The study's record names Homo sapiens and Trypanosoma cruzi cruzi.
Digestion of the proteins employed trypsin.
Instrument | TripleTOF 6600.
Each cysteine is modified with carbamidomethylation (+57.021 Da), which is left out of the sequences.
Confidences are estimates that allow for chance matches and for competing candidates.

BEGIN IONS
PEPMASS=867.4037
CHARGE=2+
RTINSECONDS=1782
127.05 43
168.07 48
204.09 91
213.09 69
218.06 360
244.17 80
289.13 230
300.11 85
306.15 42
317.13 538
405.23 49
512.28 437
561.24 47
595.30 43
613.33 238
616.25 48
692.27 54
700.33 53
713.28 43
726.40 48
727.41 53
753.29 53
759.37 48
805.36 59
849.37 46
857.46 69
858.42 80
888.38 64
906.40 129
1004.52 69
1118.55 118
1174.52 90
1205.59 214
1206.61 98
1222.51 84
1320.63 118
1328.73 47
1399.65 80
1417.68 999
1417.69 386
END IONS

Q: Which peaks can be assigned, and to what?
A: y2 +PK 244.17, y5 +PGN 512.28, y6 +T 613.33, y7 +L 726.40, y8 +M 857.46, y9 +F 1004.52, y11 +GG 1118.55, y12 +S 1205.59, y13 +D 1320.63, y14 +P 1417.68, b2 +CG 218.06, b3 +V 317.13, b12 1222.51, y14-H2O 1399.65, y14-H2O++ 700.33, a3 289.13, internal PD 213.09

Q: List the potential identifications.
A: CGVPDSGGFMLTPGNPK [almost certain, 99%]

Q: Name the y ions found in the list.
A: y2, y5, y6, y7, y8, y9, y11, y12, y13 and y14.

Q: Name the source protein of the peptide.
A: Neutrophil collagenase (MMP8, P22894, Homo sapiens), residues 91 to 107.